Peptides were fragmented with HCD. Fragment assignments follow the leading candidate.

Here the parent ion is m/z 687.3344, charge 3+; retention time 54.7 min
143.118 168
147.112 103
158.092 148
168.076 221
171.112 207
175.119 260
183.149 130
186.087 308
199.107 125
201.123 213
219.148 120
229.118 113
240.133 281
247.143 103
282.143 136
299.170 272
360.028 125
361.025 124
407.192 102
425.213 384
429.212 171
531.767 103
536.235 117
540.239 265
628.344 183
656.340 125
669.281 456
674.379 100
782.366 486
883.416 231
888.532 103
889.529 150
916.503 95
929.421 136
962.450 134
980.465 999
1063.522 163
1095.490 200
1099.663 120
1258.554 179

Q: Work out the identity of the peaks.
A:
175.119: y1 +R
425.213: y3 +SY
540.239: y4 +D
669.281: y5 +E
782.366: y6 +I
883.416: y7 +T
980.465: y8 +P
1095.490: y9 +D
1258.554: y10 +Y
186.087: b2 +QG
299.170: b3 +I
962.450: y8-H2O
168.076: b2-H2O
282.143: b3-NH3
429.212: b4-NH3
656.340: b6-H2O
531.767: b9-H2O 2+
158.092: a2
143.118: GI-CO internal
171.112: GI internal
199.107: PT internal
201.123: VE-CO internal
219.148: FV-CO internal
229.118: VE internal
247.143: FV internal
407.192: KYD internal
536.235: EKYD internal

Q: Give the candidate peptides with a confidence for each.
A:
- QGIFVEKYDPTIEDSYR | near certain

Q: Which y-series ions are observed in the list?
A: y1, y3, y4, y5, y6, y7, y8, y9 and y10.